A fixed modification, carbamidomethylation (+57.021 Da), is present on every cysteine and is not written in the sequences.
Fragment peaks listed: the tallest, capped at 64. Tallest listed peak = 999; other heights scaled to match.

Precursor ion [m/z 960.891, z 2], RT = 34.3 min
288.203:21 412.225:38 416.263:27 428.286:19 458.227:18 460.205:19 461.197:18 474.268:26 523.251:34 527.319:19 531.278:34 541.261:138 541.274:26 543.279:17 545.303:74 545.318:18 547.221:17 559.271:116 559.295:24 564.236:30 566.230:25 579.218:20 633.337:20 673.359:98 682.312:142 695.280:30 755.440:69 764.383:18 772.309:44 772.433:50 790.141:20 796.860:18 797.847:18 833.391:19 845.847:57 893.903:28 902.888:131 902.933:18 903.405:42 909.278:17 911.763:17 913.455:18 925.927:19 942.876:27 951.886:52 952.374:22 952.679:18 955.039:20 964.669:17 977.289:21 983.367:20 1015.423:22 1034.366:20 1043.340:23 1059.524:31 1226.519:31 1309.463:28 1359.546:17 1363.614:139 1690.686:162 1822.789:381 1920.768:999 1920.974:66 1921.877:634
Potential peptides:
- ETFGEMS[+79.9663]DGDVQEQLR (99%)
Elemental formula: C75H118N21O34PS | Calculated mass: 1919.7608 Da | Bond coverage: 11 of 15 | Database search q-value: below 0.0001 | Species: Homo sapiens | Precursor neutral mass: 1919.767 Da | Order taken from the database: E1-T2, G4-E5, G9-D10, L15-R16
Fragment ions: 1920.77 p, 1690.69 y14, 673.36 y5, 545.30 y4, 845.85 y14++, 951.89 p-H2O++, 772.43 y6, 772.31 y13++, 1059.52 y9, 1226.52 y10, 695.28 b6, 564.24 b5, 416.26 y3, 952.37 p-NH3++, 977.29 b8, 288.20 y2, 796.86 y14-H3PO4++

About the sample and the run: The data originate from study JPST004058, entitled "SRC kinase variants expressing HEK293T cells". Organism(s): Homo sapiens. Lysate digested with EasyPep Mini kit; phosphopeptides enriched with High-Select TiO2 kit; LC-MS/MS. The sample: strain: HEK293T; material: cell lysate; extract: TiO2 phosphopeptide enrichment; genotype: GFP only (control). The digest was prepared with trypsin.